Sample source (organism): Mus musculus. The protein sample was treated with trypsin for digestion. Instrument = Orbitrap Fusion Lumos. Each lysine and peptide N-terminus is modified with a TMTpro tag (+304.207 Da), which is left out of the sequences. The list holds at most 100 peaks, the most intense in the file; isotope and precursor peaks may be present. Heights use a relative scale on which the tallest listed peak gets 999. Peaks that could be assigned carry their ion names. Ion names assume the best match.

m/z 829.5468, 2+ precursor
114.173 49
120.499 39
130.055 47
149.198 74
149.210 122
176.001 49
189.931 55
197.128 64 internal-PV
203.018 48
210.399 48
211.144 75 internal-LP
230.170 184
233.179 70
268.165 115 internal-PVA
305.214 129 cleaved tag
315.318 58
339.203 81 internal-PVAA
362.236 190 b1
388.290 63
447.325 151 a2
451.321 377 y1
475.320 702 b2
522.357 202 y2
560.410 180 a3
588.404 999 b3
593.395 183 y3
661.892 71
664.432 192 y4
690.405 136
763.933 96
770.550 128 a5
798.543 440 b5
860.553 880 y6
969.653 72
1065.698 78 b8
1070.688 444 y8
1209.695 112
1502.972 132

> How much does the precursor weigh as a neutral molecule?
A neutral mass of 1657.079 Da follows from (m/z − 1.00728) × 2.

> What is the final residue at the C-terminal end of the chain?
Residue: lysine (K).

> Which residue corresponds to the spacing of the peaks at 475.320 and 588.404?
The separation is 113.084, consistent with leucine or isoleucine (L/I) at residue mass 113.084.

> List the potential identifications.
1) GLLPIPVAAAK [0.99]

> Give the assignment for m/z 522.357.
The peak at m/z 522.357 belongs to y2, i.e. the last 2 residues (AK), charge 1+.

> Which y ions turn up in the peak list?
y1, y2, y3, y4, y6 and y8.